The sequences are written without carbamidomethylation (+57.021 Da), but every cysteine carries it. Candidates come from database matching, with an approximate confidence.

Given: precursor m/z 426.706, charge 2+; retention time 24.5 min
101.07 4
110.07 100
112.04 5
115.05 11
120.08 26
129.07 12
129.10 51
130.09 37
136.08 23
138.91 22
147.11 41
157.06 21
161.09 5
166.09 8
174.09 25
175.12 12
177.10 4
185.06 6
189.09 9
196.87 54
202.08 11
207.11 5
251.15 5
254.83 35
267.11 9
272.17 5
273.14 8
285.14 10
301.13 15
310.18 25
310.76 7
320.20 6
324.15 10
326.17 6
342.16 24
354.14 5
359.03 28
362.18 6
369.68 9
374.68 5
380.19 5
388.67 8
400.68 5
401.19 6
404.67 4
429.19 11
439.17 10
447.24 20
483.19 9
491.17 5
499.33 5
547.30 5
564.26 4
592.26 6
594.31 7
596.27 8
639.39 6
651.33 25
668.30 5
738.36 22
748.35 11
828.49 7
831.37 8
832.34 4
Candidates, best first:
* NSGFHYK (almost certain, 99%)
Calculated monoisotopic mass: 851.3926 Da
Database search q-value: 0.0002
Measured neutral mass: 851.397 Da
Order not shown by the fragments: none
Ion assignments:
101.07 4 n/a
110.07 100 immonium H
112.04 5 n/a
115.05 11 n/a
120.08 26 immonium F
129.07 12 n/a
129.10 51 y1-H2O
130.09 37 y1-NH3
136.08 23 immonium Y
138.91 22 n/a
147.11 41 y1
157.06 21 n/a
161.09 5 n/a
166.09 8 n/a
174.09 25 a2
175.12 12 n/a
177.10 4 n/a
185.06 6 b2-NH3
189.09 9 n/a
196.87 54 n/a
202.08 11 b2
207.11 5 n/a
251.15 5 n/a
254.83 35 n/a
267.11 9 n/a
272.17 5 n/a
273.14 8 internal-HY-CO
285.14 10 internal-FH
301.13 15 internal-HY
310.18 25 y2
310.76 7 n/a
320.20 6 n/a
324.15 10 n/a
326.17 6 y5(2+)
342.16 24 internal-GFH
354.14 5 n/a
359.03 28 n/a
362.18 6 n/a
369.68 9 y6(2+)
374.68 5 n/a
380.19 5 n/a
388.67 8 n/a
400.68 5 n/a
401.19 6 n/a
404.67 4 n/a
429.19 11 internal-SGFH
439.17 10 n/a
447.24 20 y3
483.19 9 n/a
491.17 5 n/a
499.33 5 n/a
547.30 5 n/a
564.26 4 n/a
592.26 6 n/a
594.31 7 y4
596.27 8 n/a
639.39 6 n/a
651.33 25 y5
668.30 5 n/a
738.36 22 y6
748.35 11 n/a
828.49 7 n/a
831.37 8 n/a
832.34 4 n/a

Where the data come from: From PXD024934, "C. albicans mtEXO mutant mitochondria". The biological source of the sample is Candida albicans. Sample conditions: material: isolated mitochondria; extract: FASP trypsin digest. The protease used was trypsin. Instrument: LTQ Orbitrap Elite (fragmentation by HCD).